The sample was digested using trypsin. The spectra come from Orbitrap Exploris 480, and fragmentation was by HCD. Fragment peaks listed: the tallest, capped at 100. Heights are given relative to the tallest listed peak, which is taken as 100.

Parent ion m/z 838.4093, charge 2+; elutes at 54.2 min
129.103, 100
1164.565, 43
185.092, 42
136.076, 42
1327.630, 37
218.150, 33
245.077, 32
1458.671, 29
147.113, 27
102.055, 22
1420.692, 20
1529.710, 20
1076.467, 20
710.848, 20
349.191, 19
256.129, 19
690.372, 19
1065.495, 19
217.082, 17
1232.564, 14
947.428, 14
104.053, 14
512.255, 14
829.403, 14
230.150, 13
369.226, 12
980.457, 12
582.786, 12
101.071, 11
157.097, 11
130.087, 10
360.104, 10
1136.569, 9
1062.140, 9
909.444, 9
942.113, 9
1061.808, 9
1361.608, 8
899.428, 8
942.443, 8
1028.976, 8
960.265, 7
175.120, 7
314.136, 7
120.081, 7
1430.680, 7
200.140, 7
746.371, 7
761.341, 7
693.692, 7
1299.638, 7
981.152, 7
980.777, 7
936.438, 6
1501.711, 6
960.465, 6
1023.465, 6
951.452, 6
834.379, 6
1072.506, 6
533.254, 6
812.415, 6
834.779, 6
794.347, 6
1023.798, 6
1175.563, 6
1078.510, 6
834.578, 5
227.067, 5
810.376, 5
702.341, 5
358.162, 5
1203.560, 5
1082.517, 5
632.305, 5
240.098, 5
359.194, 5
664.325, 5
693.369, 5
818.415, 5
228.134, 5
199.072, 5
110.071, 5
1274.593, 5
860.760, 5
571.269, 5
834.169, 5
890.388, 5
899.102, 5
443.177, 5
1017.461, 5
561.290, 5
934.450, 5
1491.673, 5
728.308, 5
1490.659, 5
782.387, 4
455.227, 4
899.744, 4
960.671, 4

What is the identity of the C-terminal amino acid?
Lysine, K.

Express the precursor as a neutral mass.
Result 1674.804 Da; calc: (m/z − 1.00728) × 2.

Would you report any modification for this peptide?
Yep: acetylation on the N-terminus.

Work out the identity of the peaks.
* 147.113 = y1
* 218.150 = y2
* 349.191 = y3
* 512.255 = y4
* 1420.692 = y12
* 710.848 = y12²⁺
* 746.371 = y13²⁺
* 185.092 = b2
* 256.129 = b3
* 693.369 = b7
* 951.452 = b9
* 1065.495 = b10
* 533.254 = b10²⁺
* 1164.565 = b11
* 582.786 = b11²⁺
* 1327.630 = b12
* 1458.671 = b13
* 1529.710 = b14
* 129.103 = y1-H2O
* 130.087 = y1-NH3
* 200.140 = y2-H2O
* 702.341 = y12-NH3²⁺
* 157.097 = a2
* 228.134 = a3
* 1136.569 = a11
* 1299.638 = a12
* 1430.680 = a13
* 1501.711 = a14
* 829.403 = parent-H2O²⁺
* 102.055 = Imm-E
* 104.053 = Imm-M
* 136.076 = Imm-Y

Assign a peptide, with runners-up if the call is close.
[Acetyl]-AAAPSPREENVYMAK
Confidence: very strong

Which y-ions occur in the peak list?
y1, y2, y3, y4, y12 and y13.

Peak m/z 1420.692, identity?
The ion y12 accounts for m/z 1420.692: the last 12 residues (PSPREENVYMAK), charge 1+.

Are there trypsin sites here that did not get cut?
1 missed: after R7.

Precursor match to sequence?
The m/z calculates to 838.4091, so the error is +0.3 ppm.